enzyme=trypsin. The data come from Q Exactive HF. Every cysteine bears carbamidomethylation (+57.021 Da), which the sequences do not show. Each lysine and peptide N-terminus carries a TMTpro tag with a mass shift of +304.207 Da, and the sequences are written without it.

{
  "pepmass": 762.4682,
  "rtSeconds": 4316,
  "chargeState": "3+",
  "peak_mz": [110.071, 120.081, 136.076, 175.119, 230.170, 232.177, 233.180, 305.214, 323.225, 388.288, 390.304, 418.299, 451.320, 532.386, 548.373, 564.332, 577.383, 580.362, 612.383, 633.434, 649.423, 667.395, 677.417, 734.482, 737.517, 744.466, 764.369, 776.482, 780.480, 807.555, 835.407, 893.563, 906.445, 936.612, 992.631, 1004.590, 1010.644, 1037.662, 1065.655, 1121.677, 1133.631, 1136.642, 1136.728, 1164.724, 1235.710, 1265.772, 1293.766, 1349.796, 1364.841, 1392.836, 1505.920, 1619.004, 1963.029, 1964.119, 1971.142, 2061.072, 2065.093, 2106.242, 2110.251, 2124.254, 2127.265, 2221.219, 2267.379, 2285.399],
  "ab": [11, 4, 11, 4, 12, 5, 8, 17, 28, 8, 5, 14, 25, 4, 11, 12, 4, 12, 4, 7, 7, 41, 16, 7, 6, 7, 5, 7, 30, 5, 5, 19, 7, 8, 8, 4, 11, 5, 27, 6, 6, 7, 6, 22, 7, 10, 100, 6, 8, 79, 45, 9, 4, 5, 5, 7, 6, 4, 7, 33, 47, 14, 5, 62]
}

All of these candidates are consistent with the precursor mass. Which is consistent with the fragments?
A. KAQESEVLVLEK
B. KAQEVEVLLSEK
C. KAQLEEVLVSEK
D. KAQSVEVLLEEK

B, which is KAQEVEVLLSEK.

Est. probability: 0.99
Marked peaks: b6 (1293.77); b7 (1392.84); p (2285.40); b8 (1505.92); y3 (667.40); y4 (780.48); b4 (1065.66); y1 (451.32); b5 (1164.72); y5 (893.56); tag ion (305.21); y2 (580.36); a6 (1265.77); b9 (1619.00); a7 (1364.84); y6 (992.63); b3 (936.61); b1 (737.52); a5 (1136.73); y7 (1121.68); y9 (1349.80); a4 (1037.66)